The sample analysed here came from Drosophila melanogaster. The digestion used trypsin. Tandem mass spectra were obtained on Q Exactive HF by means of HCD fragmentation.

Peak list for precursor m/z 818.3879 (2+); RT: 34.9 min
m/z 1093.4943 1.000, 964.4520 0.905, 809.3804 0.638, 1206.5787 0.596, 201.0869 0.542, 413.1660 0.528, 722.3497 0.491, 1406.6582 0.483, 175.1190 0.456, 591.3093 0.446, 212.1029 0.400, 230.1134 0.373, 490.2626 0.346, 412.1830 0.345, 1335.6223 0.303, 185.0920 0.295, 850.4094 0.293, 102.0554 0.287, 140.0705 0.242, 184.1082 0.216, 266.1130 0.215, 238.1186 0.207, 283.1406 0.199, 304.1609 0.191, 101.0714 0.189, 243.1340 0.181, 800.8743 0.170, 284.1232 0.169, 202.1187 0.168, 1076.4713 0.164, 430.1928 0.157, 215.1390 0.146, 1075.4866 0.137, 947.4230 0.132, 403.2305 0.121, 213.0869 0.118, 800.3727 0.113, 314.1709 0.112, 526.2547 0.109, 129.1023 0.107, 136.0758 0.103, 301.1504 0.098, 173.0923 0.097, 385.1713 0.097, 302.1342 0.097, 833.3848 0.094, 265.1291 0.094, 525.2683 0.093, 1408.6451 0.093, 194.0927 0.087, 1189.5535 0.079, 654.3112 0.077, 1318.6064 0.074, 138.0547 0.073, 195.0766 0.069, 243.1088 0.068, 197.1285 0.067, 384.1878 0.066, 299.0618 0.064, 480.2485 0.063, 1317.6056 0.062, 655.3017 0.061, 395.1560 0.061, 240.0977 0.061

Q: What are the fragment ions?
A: {"y1": 175.1190, "y2": 304.1609, "y3": 403.2305, "y4": 490.2626, "y5": 591.3093, "y6": 722.3497, "y7": 850.4094, "y8": 964.4520, "y9": 1093.4943, "y10": 1206.5787, "y11": 1335.6223, "y12": 1406.6582, "b2": 230.1134, "b3": 301.1504, "b4": 430.1928, "y7-NH3": 833.3848, "y8-NH3": 947.4230, "y9-H2O": 1075.4866, "y9-NH3": 1076.4713, "y10-NH3": 1189.5535, "y11-H2O": 1317.6056, "y11-NH3": 1318.6064, "b2-H2O": 212.1029, "b2-NH3": 213.0869, "b3-H2O": 283.1406, "b3-NH3": 284.1232, "b4-H2O": 412.1830, "b4-NH3": 413.1660, "b5-H2O": 525.2683, "b5-NH3": 526.2547, "b6-H2O": 654.3112, "a1": 101.0714, "a2": 202.1187, "precursor-H2O++": 809.3804, "TA internal": 173.0923, "AE internal": 201.0869, "EL-CO internal": 215.1390, "NQ internal": 243.1088, "EL internal": 243.1340, "TAE internal": 302.1342, "AEL internal": 314.1709, "imm. E": 102.0554}

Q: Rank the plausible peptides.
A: QTAELENQMTSVER (99%)

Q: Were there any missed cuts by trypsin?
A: There are none.

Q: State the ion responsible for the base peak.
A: Peak m/z 1093.4943 -> y9: the last 9 residues (ENQMTSVER), charge 1+.

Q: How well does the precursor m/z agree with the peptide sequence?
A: Compared with the calculated m/z (818.3858), the error amounts to +2.6 ppm.